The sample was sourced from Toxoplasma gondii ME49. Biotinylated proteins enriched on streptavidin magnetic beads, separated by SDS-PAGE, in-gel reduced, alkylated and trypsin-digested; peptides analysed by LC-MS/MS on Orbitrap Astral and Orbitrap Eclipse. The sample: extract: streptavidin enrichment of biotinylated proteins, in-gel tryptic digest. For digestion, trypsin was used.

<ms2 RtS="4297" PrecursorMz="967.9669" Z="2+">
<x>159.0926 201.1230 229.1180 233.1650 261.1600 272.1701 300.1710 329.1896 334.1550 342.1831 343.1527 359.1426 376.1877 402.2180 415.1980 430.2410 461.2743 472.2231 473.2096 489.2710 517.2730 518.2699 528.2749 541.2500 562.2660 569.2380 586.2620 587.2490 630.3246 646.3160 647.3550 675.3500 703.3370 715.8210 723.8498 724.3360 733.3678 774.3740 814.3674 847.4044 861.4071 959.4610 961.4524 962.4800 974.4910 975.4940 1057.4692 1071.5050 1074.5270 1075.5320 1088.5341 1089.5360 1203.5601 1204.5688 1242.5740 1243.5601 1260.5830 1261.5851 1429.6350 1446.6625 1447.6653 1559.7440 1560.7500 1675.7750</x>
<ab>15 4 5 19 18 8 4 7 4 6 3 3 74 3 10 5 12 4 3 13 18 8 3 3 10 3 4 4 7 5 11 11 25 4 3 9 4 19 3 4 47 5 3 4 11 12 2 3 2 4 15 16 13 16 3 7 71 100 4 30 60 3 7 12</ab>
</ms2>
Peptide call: FLDLWGDNLSAGESTGPR
Posterior probability: 0.99
Molecular formula: C85H127N23O29 | Theoretical neutral mass: 1933.9170 Da | Share of listed intensity explained: 79% | Bonds covered: 15 of 17 | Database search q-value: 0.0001 | Protein match: AP2 domain transcription factor AP2XI-2 (AP2XI2, A0A125YJB8) | Precursor neutral mass: 1933.919 Da | Order not fixed by the main ion series: F1-L2, P17-R18
Assignments:
159.09 → immonium W
201.12 → internal LS
229.12 → internal LD
233.17 → a(2)
261.16 → b(2)
272.17 → y(2)
300.17 → internal LW
329.19 → y(3)
376.19 → b(3)
415.20 → internal DLW
430.24 → y(4)
461.27 → a(4)
472.22 → internal DLWG
489.27 → b(4)
517.27 → y(5)
646.32 → y(6)
647.36 → a(5)
675.35 → b(5)
703.34 → y(7)
774.37 → y(8)
847.40 → b(7)
861.41 → y(9)
959.46 → precursor-NH3(2+)
974.49 → y(10)
975.49 → y(10)+i
1071.51 → y(11)-NH3
1074.53 → b(9)
1088.53 → y(11)
1089.54 → y(11)+i
1203.56 → y(12)
1204.57 → y(12)+i
1242.57 → y(13)-H2O
1243.56 → y(13)-NH3
1260.58 → y(13)
1261.59 → y(13)+i
1429.64 → y(14)-NH3
1446.66 → y(14)
1559.74 → y(15)